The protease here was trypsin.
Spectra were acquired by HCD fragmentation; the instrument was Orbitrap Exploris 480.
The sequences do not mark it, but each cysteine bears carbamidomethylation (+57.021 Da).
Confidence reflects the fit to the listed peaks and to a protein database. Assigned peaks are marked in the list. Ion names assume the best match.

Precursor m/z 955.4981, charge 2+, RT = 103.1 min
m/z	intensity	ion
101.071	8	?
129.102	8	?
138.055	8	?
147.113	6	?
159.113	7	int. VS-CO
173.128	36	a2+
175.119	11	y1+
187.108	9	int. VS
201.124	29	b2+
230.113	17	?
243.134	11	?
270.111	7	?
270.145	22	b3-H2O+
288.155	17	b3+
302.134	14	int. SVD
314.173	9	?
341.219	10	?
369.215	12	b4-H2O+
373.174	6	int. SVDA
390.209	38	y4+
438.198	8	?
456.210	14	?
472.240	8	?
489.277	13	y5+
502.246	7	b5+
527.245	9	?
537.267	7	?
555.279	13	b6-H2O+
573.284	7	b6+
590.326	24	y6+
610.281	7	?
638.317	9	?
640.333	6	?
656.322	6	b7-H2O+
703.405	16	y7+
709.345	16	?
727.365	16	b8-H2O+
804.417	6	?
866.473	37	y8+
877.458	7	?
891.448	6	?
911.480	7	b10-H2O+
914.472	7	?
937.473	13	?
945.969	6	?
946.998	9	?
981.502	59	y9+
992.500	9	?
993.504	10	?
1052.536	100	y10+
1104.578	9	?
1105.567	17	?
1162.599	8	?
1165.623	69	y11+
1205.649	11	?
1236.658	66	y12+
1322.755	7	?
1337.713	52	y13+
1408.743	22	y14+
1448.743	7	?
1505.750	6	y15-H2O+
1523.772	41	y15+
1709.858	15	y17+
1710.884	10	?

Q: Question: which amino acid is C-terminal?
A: Arginine, i.e. R.

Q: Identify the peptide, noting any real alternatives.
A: TVSVDATALADYLTVGASR
Reliability: almost certain

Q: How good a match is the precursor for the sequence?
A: The error is +1.2 ppm, given a calculated m/z of 955.4969.